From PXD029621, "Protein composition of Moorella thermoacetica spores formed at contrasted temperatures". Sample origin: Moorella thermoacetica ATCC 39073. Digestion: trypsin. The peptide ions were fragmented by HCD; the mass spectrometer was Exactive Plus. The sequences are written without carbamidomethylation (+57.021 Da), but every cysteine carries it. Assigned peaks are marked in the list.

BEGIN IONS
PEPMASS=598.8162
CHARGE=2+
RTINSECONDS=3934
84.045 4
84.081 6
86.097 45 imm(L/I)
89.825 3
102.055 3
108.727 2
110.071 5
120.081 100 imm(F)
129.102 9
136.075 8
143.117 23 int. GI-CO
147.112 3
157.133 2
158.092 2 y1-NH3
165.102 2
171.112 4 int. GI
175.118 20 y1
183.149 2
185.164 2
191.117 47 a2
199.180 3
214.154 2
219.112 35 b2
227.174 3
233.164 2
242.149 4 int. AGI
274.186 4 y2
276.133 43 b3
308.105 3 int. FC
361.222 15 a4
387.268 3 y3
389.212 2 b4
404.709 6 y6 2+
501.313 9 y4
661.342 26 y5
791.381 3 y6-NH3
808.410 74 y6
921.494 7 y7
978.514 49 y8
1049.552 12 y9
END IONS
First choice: FAGIFCNLVR (99%)
Matched intensity: 89%
Bond coverage: 9 of 9
Neutral mass: 1195.618 Da
Residues whose order the peaks leave open: none